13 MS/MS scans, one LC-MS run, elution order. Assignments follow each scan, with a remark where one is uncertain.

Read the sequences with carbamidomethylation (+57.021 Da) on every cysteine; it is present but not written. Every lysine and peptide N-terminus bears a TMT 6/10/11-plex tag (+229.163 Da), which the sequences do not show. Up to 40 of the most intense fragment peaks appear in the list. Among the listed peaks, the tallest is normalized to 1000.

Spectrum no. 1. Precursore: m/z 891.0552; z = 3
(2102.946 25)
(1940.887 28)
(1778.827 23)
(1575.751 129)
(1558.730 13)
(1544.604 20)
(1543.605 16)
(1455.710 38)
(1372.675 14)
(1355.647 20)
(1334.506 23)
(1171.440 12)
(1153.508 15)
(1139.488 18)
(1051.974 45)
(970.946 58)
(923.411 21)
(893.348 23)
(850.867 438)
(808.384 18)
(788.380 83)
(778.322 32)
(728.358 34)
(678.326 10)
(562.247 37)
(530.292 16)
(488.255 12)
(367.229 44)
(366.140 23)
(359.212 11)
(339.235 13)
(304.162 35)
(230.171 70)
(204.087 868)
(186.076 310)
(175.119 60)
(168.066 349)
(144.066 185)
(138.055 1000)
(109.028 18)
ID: EEQFN(HexNAc4Hex3)GTYR
Confidence: 0.90
Other contenders: nothing close
Annotation:
m/z 138.055: ox HexNAc fragment
m/z 144.066: ox HexNAc fragment
m/z 168.066: ox HexNAc-2H2O
m/z 175.119: y1
m/z 186.076: ox HexNAc-H2O
m/z 204.087: ox HexNAc
m/z 230.171: whole tag
m/z 359.212: b1
m/z 366.140: ox HexHexNAc
m/z 488.255: b2
m/z 788.380: Y1 2+
m/z 970.946: Y3 2+
m/z 1051.974: Y4 2+
m/z 1372.675: Y0
m/z 1575.751: Y1
m/z 1778.827: Y2
m/z 1940.887: Y3
m/z 2102.946: Y4

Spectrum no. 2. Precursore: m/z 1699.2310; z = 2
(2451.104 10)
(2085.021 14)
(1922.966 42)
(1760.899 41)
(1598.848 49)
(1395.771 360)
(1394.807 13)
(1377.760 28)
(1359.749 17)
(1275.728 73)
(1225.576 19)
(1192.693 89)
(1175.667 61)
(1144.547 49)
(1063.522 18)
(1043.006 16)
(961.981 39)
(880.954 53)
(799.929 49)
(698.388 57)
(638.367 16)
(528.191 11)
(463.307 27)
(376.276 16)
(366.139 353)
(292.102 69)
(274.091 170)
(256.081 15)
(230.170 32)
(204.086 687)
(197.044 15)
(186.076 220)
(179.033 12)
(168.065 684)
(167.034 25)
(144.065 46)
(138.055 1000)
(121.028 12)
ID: EN(HexNAc4Hex5NeuAc2)GTVSK
Confidence: 0.90
Other contenders: nothing close
Annotation:
m/z 138.055: ox HexNAc fragment
m/z 144.065: ox HexNAc fragment
m/z 168.065: ox HexNAc-2H2O
m/z 186.076: ox HexNAc-H2O
m/z 204.086: ox HexNAc
m/z 230.170: whole tag
m/z 274.091: ox NeuAc-H2O
m/z 292.102: ox NeuAc
m/z 366.139: ox HexHexNAc
m/z 376.276: y1
m/z 463.307: y2
m/z 528.191: ox Hex2HexNAc
m/z 698.388: Y1 2+
m/z 799.929: Y2 2+
m/z 880.954: Y3 2+
m/z 961.981: Y4 2+
m/z 1043.006: Y5 2+
m/z 1192.693: Y0
m/z 1395.771: Y1
m/z 1598.848: Y2
m/z 1760.899: Y3
m/z 1922.966: Y4
m/z 2085.021: Y5

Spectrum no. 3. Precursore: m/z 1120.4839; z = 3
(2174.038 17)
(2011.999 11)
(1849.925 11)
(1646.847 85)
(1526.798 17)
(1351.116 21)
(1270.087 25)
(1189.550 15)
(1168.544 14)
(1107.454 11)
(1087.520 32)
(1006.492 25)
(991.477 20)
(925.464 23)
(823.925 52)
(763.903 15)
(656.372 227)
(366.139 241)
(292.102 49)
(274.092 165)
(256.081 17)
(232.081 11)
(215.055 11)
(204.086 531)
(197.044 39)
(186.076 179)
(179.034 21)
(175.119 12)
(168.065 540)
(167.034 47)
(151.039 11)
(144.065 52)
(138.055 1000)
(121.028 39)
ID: EN(HexNAc4Hex5NeuAc1)ISDPTSPVR selected as M+2
Confidence: 0.90
Other contenders: nothing close
Annotation:
m/z 138.055: ox HexNAc fragment
m/z 144.065: ox HexNAc fragment
m/z 168.065: ox HexNAc-2H2O
m/z 175.119: y1
m/z 186.076: ox HexNAc-H2O
m/z 204.086: ox HexNAc
m/z 274.092: ox NeuAc-H2O
m/z 292.102: ox NeuAc
m/z 366.139: ox HexHexNAc
m/z 656.372: y6
m/z 823.925: Y1 2+
m/z 925.464: Y2 2+
m/z 1006.492: Y3 2+
m/z 1087.520: Y4 2+
m/z 1168.544: Y5 2+
m/z 1646.847: Y1
m/z 1849.925: Y2
m/z 2011.999: Y3
m/z 2174.038: Y4

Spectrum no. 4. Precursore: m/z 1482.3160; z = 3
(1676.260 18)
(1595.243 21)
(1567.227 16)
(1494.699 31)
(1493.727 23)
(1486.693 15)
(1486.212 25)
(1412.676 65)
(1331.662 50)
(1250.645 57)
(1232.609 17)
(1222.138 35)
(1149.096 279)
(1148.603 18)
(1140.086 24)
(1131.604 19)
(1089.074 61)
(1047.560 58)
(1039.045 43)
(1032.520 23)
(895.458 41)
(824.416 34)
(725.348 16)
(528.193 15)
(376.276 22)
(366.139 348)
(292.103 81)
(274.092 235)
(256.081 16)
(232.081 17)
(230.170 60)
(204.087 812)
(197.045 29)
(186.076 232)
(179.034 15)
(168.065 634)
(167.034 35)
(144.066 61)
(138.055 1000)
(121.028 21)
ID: FTCSVAHAESTAIN(HexNAc4Hex5Fuc1NeuAc2)K
Confidence: 0.90
Other contenders: nothing close
Annotation:
m/z 138.055: ox HexNAc fragment
m/z 144.066: ox HexNAc fragment
m/z 168.065: ox HexNAc-2H2O
m/z 186.076: ox HexNAc-H2O
m/z 204.087: ox HexNAc
m/z 230.170: whole tag
m/z 274.092: ox NeuAc-H2O
m/z 292.103: ox NeuAc
m/z 366.139: ox HexHexNAc
m/z 376.276: y1
m/z 528.193: ox Hex2HexNAc
m/z 725.348: b4
m/z 824.416: b5
m/z 895.458: b6
m/z 1032.520: b7
m/z 1047.560: Y0 2+
m/z 1149.096: Y1 2+
m/z 1222.138: Y1+Fuc 2+
m/z 1232.609: b9
m/z 1250.645: Y2 2+
m/z 1331.662: Y3 2+
m/z 1412.676: Y4 2+
m/z 1493.727: Y5 2+

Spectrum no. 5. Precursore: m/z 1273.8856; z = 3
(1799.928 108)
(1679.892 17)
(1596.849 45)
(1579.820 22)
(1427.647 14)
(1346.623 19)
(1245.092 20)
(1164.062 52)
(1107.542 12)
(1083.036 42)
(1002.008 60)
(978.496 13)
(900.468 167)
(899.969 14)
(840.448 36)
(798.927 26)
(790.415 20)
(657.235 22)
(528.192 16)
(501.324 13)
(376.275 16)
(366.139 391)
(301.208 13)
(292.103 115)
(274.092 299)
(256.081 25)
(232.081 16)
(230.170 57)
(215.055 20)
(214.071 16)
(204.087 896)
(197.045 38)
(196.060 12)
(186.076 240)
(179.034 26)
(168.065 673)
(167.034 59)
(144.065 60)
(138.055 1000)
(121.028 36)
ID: ASISCMVENK carrying about 2223 Da of N-glycan of unsettled composition
Confidence: 0.90
Other contenders: nothing close
Annotation:
m/z 138.055: ox HexNAc fragment
m/z 144.065: ox HexNAc fragment
m/z 168.065: ox HexNAc-2H2O
m/z 186.076: ox HexNAc-H2O
m/z 204.087: ox HexNAc
m/z 230.170: whole tag
m/z 301.208: b1
m/z 366.139: ox HexHexNAc
m/z 376.275: y1
m/z 501.324: b3
m/z 528.192: ox Hex2HexNAc
m/z 798.927: Y0 2+
m/z 900.468: Y1 2+
m/z 978.496: b7
m/z 1002.008: Y2 2+
m/z 1083.036: Y3 2+
m/z 1107.542: b8
m/z 1164.062: Y4 2+
m/z 1245.092: Y5 2+
m/z 1596.849: Y0
m/z 1799.928: Y1

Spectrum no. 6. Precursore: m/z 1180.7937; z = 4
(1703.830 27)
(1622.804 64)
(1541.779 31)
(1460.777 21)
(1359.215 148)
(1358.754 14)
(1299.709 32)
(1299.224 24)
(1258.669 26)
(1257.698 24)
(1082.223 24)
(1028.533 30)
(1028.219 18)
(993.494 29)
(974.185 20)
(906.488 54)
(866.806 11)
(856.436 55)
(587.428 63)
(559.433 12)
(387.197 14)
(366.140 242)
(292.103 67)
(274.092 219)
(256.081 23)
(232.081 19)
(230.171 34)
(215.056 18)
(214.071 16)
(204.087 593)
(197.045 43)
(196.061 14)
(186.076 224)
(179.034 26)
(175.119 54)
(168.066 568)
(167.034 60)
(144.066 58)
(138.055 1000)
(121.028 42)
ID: KPVN(HexNAc4Hex5NeuAc2)FSNYIHPVCLPDR selected as M+1
Confidence: 0.90
Other contenders: nothing close
Annotation:
m/z 138.055: ox HexNAc fragment
m/z 144.066: ox HexNAc fragment
m/z 168.066: ox HexNAc-2H2O
m/z 175.119: y1
m/z 186.076: ox HexNAc-H2O
m/z 204.087: ox HexNAc
m/z 230.171: whole tag
m/z 274.092: ox NeuAc-H2O
m/z 292.103: ox NeuAc
m/z 366.140: ox HexHexNAc
m/z 387.197: y3
m/z 559.433: a1
m/z 587.428: b1
m/z 856.436: y7
m/z 906.488: Y1 3+
m/z 974.185: Y2 3+
m/z 993.494: y8
m/z 1082.223: Y4 3+
m/z 1257.698: Y0 2+
m/z 1359.215: Y1 2+
m/z 1460.777: Y2 2+

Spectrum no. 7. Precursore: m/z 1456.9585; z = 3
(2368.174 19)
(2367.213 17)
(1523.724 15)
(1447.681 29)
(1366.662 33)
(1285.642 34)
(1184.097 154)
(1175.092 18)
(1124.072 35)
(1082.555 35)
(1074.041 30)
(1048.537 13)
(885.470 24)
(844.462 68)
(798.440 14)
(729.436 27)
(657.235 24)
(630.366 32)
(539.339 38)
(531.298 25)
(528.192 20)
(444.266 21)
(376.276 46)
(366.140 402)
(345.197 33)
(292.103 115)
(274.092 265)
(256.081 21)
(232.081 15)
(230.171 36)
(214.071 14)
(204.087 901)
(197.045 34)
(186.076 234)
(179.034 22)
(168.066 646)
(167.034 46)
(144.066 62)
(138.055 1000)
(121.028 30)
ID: DVSVVDSAN(HexNAc4Hex5NeuAc2)YSCVYK
Confidence: 0.90
Other contenders: nothing close
Annotation:
m/z 138.055: ox HexNAc fragment
m/z 144.066: ox HexNAc fragment
m/z 168.066: ox HexNAc-2H2O
m/z 186.076: ox HexNAc-H2O
m/z 204.087: ox HexNAc
m/z 230.171: whole tag
m/z 274.092: ox NeuAc-H2O
m/z 292.103: ox NeuAc
m/z 345.197: b1
m/z 366.140: ox HexHexNAc
m/z 376.276: y1
m/z 444.266: b2
m/z 528.192: ox Hex2HexNAc
m/z 531.298: b3
m/z 539.339: y2
m/z 630.366: b4
m/z 657.235: ox HexHexNAcNeuAc
m/z 729.436: b5
m/z 798.440: y4
m/z 844.462: b6
m/z 885.470: y5
m/z 1048.537: y6
m/z 1082.555: Y0 2+
m/z 1184.097: Y1 2+
m/z 1285.642: Y2 2+
m/z 1366.662: b11
m/z 1447.681: Y4 2+

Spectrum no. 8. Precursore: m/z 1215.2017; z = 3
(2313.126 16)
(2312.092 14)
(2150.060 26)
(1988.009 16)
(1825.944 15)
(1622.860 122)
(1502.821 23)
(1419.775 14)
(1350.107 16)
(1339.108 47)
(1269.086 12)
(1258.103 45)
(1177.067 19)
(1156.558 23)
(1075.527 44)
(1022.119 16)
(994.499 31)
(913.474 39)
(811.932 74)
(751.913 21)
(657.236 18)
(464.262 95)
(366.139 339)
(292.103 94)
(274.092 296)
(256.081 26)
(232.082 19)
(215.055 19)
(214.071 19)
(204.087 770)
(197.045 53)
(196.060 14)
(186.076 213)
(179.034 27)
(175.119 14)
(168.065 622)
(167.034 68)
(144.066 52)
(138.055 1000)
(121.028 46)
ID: NLTSPVDAAFR plus an N-glycan near 2223 Da; its composition is open, taking the precursor as the M+1 isotope peak
Confidence: 0.90
Other contenders: nothing close
Annotation:
m/z 138.055: ox HexNAc fragment
m/z 144.066: ox HexNAc fragment
m/z 168.065: ox HexNAc-2H2O
m/z 175.119: y1
m/z 186.076: ox HexNAc-H2O
m/z 204.087: ox HexNAc
m/z 366.139: ox HexHexNAc
m/z 464.262: y4
m/z 811.932: Y1 2+
m/z 913.474: Y2 2+
m/z 994.499: Y3 2+
m/z 1075.527: Y4 2+
m/z 1156.558: Y5 2+
m/z 1419.775: Y0
m/z 1622.860: Y1
m/z 1825.944: Y2
m/z 1988.009: Y3
m/z 2150.060: Y4
m/z 2312.092: Y5

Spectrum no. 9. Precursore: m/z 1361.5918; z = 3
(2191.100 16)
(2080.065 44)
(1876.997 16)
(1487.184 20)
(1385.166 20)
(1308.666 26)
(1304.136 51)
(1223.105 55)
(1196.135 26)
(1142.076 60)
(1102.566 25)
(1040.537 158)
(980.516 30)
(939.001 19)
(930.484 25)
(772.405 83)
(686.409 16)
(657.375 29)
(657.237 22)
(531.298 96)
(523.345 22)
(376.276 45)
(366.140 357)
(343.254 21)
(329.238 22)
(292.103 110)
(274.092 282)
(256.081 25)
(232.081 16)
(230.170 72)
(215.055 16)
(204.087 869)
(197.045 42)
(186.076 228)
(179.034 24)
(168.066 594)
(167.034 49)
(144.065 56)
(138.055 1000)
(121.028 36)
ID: not identified

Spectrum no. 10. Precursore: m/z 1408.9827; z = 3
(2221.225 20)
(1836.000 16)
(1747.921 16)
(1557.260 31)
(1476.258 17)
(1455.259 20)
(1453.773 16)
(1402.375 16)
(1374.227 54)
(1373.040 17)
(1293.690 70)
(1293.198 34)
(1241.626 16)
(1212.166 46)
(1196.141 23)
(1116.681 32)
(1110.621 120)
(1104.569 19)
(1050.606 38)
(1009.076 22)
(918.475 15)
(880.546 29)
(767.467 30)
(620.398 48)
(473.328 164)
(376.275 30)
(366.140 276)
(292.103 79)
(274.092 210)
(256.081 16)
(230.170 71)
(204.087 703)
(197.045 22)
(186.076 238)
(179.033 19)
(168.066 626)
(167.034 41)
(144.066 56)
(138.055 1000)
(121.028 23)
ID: VNLTEDHVLFFPK, glycosylated (about 2206 Da of glycan, composition uncertain), taking the precursor as the M+2 isotope peak
Confidence: 0.90
Other contenders: nothing close
Annotation:
m/z 138.055: ox HexNAc fragment
m/z 144.066: ox HexNAc fragment
m/z 168.066: ox HexNAc-2H2O
m/z 186.076: ox HexNAc-H2O
m/z 204.087: ox HexNAc
m/z 230.170: whole tag
m/z 274.092: ox NeuAc-H2O
m/z 292.103: ox NeuAc
m/z 366.140: ox HexHexNAc
m/z 376.275: y1
m/z 473.328: y2
m/z 620.398: y3
m/z 767.467: y4
m/z 880.546: y5
m/z 1009.076: Y0 2+
m/z 1110.621: Y1 2+
m/z 1116.681: y7
m/z 1212.166: Y2 2+
m/z 1293.198: Y3 2+
m/z 1293.690: Y3 2+ iso1
m/z 1374.227: Y4 2+

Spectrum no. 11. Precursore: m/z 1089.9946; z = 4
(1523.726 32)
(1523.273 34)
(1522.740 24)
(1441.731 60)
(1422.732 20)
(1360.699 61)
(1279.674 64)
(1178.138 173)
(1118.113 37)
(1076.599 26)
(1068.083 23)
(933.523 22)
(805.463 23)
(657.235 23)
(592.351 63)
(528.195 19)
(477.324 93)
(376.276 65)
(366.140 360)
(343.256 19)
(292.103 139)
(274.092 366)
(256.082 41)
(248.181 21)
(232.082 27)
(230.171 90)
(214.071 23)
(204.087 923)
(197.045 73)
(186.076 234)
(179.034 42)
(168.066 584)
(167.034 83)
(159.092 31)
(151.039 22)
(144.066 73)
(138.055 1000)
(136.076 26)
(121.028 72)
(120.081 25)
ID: IGN(HexNAc4Hex5NeuAc2)STAFWIQNVDTK
Confidence: 0.90
Other contenders: nothing close
Annotation:
m/z 120.081: imm F
m/z 138.055: ox HexNAc fragment
m/z 144.066: ox HexNAc fragment
m/z 159.092: imm W
m/z 168.066: ox HexNAc-2H2O
m/z 186.076: ox HexNAc-H2O
m/z 204.087: ox HexNAc
m/z 230.171: whole tag
m/z 274.092: ox NeuAc-H2O
m/z 292.103: ox NeuAc
m/z 343.256: b1
m/z 366.140: ox HexHexNAc
m/z 376.276: y1
m/z 477.324: y2
m/z 528.195: ox Hex2HexNAc
m/z 592.351: y3
m/z 657.235: ox HexHexNAcNeuAc
m/z 805.463: y5
m/z 933.523: y6
m/z 1076.599: Y0 2+
m/z 1178.138: Y1 2+
m/z 1279.674: Y2 2+
m/z 1360.699: Y3 2+
m/z 1441.731: Y4 2+

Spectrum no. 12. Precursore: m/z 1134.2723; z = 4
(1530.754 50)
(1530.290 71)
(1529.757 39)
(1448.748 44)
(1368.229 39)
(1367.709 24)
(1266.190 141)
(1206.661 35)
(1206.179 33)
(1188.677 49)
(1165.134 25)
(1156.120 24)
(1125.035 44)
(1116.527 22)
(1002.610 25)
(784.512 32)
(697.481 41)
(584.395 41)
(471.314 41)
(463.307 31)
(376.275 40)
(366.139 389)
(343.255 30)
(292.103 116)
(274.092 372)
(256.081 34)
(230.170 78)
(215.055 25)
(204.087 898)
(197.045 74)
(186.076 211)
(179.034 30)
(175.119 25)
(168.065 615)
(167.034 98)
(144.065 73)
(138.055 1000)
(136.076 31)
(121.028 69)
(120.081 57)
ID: IQLLSFAGEPLPQN(HexNAc4Hex5NeuAc2)SSLER selected as M+1
Confidence: 0.90
Other contenders: nothing close
Annotation:
m/z 120.081: imm F
m/z 138.055: ox HexNAc fragment
m/z 144.065: ox HexNAc fragment
m/z 168.065: ox HexNAc-2H2O
m/z 175.119: y1
m/z 186.076: ox HexNAc-H2O
m/z 204.087: ox HexNAc
m/z 230.170: whole tag
m/z 274.092: ox NeuAc-H2O
m/z 292.103: ox NeuAc
m/z 343.255: b1
m/z 366.139: ox HexHexNAc
m/z 471.314: b2
m/z 584.395: b3
m/z 697.481: b4
m/z 784.512: b5
m/z 1002.610: b7
m/z 1188.677: b9
m/z 1266.190: Y1 2+
m/z 1367.709: Y2 2+
m/z 1448.748: Y3 2+
m/z 1529.757: Y4 2+

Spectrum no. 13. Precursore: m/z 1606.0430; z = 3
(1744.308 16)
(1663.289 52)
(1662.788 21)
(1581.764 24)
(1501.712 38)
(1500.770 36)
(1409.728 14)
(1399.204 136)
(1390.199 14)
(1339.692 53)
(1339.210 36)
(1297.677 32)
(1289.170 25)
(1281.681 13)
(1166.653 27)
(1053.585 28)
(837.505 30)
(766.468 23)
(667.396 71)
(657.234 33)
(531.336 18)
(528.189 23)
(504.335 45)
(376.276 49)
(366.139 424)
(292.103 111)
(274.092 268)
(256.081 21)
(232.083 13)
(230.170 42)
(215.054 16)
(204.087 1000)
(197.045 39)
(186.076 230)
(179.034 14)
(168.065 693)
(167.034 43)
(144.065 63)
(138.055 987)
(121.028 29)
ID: SLTFNETYQDISEAVYGAK plus an N-glycan near 2222 Da; its composition is open
Confidence: 0.90
Other contenders: nothing close
Annotation:
m/z 138.055: ox HexNAc fragment
m/z 144.065: ox HexNAc fragment
m/z 168.065: ox HexNAc-2H2O
m/z 186.076: ox HexNAc-H2O
m/z 204.087: ox HexNAc
m/z 230.170: whole tag
m/z 274.092: ox NeuAc-H2O
m/z 292.103: ox NeuAc
m/z 366.139: ox HexHexNAc
m/z 376.276: y1
m/z 504.335: y3
m/z 528.189: ox Hex2HexNAc
m/z 531.336: b3
m/z 657.234: ox HexHexNAcNeuAc
m/z 667.396: y4
m/z 766.468: y5
m/z 837.505: y6
m/z 1053.585: y8
m/z 1166.653: y9
m/z 1281.681: y10
m/z 1297.677: Y0 2+
m/z 1399.204: Y1 2+
m/z 1409.728: y11
m/z 1500.770: Y2 2+
m/z 1581.764: Y3 2+
m/z 1662.788: Y4 2+
m/z 1663.289: Y4 2+ iso1

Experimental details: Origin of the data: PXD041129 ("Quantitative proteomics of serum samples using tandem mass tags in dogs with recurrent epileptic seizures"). Source species: Canis lupus. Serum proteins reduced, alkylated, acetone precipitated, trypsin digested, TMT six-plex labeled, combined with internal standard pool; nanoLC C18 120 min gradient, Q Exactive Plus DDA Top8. Conditions of this sample: material: serum. The proteins had been digested by trypsin.